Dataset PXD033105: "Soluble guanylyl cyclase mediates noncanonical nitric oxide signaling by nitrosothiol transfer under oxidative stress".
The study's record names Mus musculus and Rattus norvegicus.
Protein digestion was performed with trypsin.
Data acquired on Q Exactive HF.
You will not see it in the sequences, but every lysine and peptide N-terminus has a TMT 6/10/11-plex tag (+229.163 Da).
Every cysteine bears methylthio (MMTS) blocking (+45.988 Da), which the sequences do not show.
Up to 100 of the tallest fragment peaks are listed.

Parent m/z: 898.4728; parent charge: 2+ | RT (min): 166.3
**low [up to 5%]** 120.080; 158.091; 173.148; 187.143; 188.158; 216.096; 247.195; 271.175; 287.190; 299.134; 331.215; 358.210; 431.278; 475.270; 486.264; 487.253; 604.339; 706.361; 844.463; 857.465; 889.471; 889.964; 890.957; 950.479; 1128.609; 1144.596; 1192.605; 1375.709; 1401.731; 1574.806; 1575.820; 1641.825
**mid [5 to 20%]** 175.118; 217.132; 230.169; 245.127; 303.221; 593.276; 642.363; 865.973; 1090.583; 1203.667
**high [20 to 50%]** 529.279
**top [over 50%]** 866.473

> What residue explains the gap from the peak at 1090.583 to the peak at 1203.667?
Here the gap is 113.084, a match for leucine or isoleucine (L/I) with its residue mass of 113.084.

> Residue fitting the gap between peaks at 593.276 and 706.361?
The gap equals 113.085 and corresponds to leucine or isoleucine (L/I), which has a residue mass of 113.084.

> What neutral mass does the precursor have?
Applying (m/z − 1.00728) × 2 yields 1794.931 Da.

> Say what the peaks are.
175.12 [y1 +R]; 604.34 [y5]; 1090.58 [y9]; 1203.67 [y10 +L]; 331.22 [b1 +T]; 593.28 [b3 +M(+15.99)D]; 706.36 [b4 +L]; 950.48 [b6 +PF]; 1192.61 [b8 +LE]; 158.09 [y1-NH3]; 271.18 [y2-NH3]; 486.26 [y4-NH3]; 1401.73 [y12-CH4SO]; 529.28 [b3-CH4SO]; 642.36 [b4-CH4SO]; 1128.61 [b8-CH4SO]; 303.22 [a1]; 866.47 [parent-CH4SO(2+)]; 889.47 [parent-H2O(2+)]; 889.96 [parent-NH3(2+)]; 358.21 [LPF internal]; 487.25 [PFLE internal]; 120.08 [imm. F]; 230.17 [cleaved tag]

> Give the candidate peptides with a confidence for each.
* TM(+15.99)DLPFLETNTLR (near certain, 99%)

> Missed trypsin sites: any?
None were missed.

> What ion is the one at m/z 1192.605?
The ion at m/z 1192.605 is b8, corresponding to the first 8 residues (TMDLPFLE), charge 1+.

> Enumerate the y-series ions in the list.
y1, y5, y9 and y10.